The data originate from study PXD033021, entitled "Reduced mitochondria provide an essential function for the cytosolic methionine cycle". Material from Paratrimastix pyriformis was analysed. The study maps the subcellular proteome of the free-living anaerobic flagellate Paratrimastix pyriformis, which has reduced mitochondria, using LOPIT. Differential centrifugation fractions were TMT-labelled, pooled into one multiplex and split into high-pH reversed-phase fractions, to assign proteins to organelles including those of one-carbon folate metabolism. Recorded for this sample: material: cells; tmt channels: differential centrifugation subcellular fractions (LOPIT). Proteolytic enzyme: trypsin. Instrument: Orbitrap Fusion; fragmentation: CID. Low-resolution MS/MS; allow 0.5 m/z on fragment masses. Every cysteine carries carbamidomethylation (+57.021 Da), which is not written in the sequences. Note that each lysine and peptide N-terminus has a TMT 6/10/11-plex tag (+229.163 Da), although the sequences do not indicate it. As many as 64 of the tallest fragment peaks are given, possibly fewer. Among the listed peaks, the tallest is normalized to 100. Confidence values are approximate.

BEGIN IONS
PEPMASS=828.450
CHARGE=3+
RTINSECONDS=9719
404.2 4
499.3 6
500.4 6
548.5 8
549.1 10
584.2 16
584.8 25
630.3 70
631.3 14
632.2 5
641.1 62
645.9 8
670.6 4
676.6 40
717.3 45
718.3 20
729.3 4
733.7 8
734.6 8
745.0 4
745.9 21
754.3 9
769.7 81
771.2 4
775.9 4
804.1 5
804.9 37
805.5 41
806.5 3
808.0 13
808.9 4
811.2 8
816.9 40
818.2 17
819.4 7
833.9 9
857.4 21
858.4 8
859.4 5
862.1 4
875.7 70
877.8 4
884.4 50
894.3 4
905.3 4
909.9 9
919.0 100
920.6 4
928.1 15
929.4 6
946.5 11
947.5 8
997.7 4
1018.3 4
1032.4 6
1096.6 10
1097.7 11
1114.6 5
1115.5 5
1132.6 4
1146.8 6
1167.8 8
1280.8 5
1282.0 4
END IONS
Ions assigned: {"y_3": 404.2, "y_5": 630.3, "y_6": 717.3, "y_7": 818.2, "y_9": 946.5, "y_11": 1132.6, "b_5": 754.3, "b_8": 997.7, "b_9": 1096.6, "b_10": 1167.8, "b_11": 1280.8, "b_11(2+)": 641.1, "b_12(2+)": 676.6, "b_13(2+)": 733.7, "b_14(2+)": 769.7, "b_15(2+)": 804.9, "b_16(2+)": 833.9, "b_17(2+)": 884.4, "y_8-H2O": 857.4, "y_5 M+1": 631.3, "y_6 M+1": 718.3, "y_7 M+1": 819.4, "y_8-H2O M+1": 858.4, "y_9 M+1": 947.5, "b_11 M+1": 1282.0}
Proposed sequence: LQGLIGDAVALADAAGTSPETQR [very strong, 99%]
Modifications: only the fixed ones | Elemental formula: C103[13C]4H180N29[15N]O37 | Matched intensity: 52% | Cleavages seen: 13 of 22